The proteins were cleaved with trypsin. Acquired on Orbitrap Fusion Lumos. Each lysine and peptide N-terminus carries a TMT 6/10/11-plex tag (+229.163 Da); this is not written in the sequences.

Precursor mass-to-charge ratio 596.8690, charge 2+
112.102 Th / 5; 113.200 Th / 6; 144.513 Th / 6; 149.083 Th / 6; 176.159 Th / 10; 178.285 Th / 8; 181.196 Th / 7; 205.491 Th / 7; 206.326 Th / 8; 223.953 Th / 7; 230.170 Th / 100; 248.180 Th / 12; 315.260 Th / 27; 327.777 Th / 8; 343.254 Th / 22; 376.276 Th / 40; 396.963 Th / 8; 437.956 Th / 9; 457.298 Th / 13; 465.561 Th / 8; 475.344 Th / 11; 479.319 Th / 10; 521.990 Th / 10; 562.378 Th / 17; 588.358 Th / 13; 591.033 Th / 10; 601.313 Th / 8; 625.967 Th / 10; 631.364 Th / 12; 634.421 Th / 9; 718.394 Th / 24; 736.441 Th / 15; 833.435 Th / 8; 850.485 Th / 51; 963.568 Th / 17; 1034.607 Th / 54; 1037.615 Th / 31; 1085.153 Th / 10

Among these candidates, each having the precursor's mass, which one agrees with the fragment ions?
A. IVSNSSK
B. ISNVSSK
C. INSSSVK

Choice C (INSSSVK). Count of matched b and y ions: 3 for A, 3 for B and 9 for C.

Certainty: 99%
Labelled peaks: tag ion 230.170, a1 315.260, b1 343.254, y1 376.276, b2 457.298, y2 475.344, y3 562.378, precursor-NH3 2+ 588.358, b4 631.364, b5 718.394, y5 736.441, y6 850.485